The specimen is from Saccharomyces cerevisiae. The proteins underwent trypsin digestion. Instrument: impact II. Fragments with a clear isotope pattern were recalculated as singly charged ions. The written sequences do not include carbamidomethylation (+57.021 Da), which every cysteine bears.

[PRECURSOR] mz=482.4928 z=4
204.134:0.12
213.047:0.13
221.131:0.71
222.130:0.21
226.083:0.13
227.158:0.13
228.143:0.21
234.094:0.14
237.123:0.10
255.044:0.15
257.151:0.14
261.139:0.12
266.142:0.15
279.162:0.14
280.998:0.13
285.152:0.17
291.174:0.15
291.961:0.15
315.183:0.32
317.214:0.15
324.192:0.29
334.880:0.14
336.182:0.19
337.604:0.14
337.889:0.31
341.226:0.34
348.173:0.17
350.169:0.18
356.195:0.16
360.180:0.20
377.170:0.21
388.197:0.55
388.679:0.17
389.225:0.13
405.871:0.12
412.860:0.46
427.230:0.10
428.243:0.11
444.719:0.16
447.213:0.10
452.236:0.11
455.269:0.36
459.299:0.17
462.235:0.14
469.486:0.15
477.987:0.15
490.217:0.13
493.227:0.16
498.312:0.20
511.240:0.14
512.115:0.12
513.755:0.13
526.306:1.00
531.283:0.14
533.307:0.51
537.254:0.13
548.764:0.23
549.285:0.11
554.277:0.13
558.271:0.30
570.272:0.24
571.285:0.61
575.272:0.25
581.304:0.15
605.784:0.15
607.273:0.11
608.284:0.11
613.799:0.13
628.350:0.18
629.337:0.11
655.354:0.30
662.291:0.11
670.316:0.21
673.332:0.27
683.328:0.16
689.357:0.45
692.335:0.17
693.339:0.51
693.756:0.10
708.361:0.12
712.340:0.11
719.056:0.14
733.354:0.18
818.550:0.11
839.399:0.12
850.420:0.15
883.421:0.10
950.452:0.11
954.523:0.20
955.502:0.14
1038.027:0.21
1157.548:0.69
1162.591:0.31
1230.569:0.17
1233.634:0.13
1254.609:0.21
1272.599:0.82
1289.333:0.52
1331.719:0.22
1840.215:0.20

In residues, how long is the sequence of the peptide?
A total of 19 residues.

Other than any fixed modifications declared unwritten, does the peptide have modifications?
Nope.

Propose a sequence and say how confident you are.
1. RALNAEGTCTGEHGVGIGK - 0.95

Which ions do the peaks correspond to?
  204.13 y2 +GK
  317.21 y3 +I
  266.14 y8^3+
  427.23 y9^2+ +G
  285.15 y9^3+
  608.28 y12^2+ +TCT
  405.87 y12^3+
  1272.60 y13 +G
  850.42 y17^2+
  228.14 b2 +RA
  341.23 b3 +L
  455.27 b4 +N
  526.31 b5 +A
  655.35 b6 +E
  575.27 b17^3+
  257.15 y6-NH3^2+
  548.76 y11-H2O^2+
  1254.61 y13-H2O
  348.17 b7-NH3^2+
  498.31 a5
  477.99 p-H2O^4+

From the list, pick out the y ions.
y2, y3, y8, y9, y12, y13 and y17.

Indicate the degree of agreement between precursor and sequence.
The expected m/z is 482.4917, making the error +2.2 ppm.